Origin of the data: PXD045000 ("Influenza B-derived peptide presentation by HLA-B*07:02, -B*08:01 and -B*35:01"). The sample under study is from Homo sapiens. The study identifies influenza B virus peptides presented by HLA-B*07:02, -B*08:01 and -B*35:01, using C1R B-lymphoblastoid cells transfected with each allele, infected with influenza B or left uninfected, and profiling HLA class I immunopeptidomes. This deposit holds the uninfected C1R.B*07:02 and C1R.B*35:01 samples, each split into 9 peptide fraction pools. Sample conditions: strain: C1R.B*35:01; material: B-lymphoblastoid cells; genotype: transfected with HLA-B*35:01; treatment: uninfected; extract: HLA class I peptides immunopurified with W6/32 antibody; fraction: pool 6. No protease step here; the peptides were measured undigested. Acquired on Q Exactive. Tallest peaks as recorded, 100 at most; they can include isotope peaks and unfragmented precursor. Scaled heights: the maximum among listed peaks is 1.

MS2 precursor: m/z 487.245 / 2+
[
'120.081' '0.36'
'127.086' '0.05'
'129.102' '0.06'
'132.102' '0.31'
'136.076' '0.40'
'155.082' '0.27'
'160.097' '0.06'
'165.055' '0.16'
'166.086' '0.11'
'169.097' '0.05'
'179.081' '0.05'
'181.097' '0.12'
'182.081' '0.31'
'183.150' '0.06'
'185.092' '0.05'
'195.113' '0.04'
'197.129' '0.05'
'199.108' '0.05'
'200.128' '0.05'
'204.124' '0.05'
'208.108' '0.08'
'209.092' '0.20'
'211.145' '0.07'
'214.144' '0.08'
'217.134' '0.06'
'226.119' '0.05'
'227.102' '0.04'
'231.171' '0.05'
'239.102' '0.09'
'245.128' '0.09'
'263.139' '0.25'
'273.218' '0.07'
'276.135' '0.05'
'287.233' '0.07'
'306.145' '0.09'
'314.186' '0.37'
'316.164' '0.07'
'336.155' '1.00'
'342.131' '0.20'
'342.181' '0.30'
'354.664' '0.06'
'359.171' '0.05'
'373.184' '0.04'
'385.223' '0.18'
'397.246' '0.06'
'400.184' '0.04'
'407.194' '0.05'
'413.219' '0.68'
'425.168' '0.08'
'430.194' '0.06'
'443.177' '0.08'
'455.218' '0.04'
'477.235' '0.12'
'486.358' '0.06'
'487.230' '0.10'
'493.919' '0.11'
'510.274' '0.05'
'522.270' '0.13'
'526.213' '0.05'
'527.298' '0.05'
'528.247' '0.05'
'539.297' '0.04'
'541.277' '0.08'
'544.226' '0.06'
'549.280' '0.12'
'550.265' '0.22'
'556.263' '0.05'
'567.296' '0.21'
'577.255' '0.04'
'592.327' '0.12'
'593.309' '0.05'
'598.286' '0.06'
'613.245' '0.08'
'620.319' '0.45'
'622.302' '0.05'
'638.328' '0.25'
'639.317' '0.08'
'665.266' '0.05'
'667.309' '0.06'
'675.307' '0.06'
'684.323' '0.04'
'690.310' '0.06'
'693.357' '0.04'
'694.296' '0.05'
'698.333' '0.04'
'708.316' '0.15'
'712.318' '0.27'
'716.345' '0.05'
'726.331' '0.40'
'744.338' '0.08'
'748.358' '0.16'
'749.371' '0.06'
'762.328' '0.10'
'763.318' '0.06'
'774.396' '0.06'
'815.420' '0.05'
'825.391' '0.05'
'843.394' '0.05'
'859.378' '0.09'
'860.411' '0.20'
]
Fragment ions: 182.081 y1, 239.102 y2, 336.155 y3, 407.194 y4, 748.358 y7, 226.119 b2, 567.296 b5, 638.328 b6, 208.108 b2-H2O, 209.092 b2-NH3, 306.145 b3-NH3, 549.280 b5-H2O, 550.265 b5-NH3, 620.319 b6-H2O, 774.396 b8-H2O, 539.297 a5, 316.164 internal PFA, 342.181 internal PPF, 373.184 internal FAPG, 413.219 internal PPFA, 510.274 internal PPPFA, 120.081 imm(F), 136.076 imm(Y)
Possible sequences:
1. QPPPFAPGY [confident]
Modifications: none
Elemental formula: C48H64N10O12
Intensity explained: 43%
Organism: Homo sapiens
Measured neutral mass: 972.475 Da
Residues whose order the peaks leave open: Q1-P2, P3-F5